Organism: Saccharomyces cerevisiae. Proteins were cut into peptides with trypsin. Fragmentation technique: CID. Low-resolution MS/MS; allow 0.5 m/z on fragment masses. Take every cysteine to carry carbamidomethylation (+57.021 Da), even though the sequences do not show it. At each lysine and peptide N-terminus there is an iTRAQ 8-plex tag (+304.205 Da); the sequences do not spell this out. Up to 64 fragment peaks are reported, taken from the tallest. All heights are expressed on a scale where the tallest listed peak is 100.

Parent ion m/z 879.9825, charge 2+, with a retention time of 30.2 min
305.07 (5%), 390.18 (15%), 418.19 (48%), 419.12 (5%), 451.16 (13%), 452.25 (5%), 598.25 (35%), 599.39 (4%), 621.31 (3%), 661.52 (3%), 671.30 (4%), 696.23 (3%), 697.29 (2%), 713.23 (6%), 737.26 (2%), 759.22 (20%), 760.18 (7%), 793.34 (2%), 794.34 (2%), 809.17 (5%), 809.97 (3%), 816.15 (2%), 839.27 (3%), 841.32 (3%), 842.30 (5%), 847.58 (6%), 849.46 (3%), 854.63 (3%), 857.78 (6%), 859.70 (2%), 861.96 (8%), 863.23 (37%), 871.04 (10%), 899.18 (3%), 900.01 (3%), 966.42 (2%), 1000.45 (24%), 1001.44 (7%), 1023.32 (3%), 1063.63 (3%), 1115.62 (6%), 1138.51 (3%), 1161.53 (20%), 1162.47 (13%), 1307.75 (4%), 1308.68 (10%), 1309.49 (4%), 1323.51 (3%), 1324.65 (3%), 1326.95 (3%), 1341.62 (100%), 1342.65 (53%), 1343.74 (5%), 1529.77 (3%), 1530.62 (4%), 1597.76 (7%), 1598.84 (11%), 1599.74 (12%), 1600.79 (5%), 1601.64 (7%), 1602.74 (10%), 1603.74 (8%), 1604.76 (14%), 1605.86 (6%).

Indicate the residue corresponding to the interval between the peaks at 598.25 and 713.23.
Here the gap is 114.98, a match for aspartate (D) with its residue mass of 115.03.

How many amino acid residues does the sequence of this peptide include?
The peptide has 9 residues.

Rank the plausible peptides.
- IPEDTWDFK 0.99

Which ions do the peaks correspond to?
- 390.18: a1+
- 418.19: b1+
- 419.12: b1+ iso1
- 451.16: y1+
- 452.25: y1+ iso1
- 598.25: y2+
- 599.39: y2+ iso1
- 671.30: y8++
- 696.23: y3-NH3+
- 713.23: y3+
- 759.22: b4+
- 760.18: b4+ iso1
- 842.30: b5-H2O+
- 871.04: parent-H2O++
- 1000.45: y5+
- 1001.44: y5+ iso1
- 1115.62: y6+
- 1161.53: b7+
- 1162.47: b7+ iso1
- 1308.68: b8+
- 1309.49: b8+ iso1
- 1323.51: y8-H2O+
- 1341.62: y8+
- 1342.65: y8+ iso1

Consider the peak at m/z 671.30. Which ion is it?
Assignment for m/z 671.30: y8++, i.e. the last 8 residues (PEDTWDFK), charge 2+.

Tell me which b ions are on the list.
b1, b4, b7 and b8.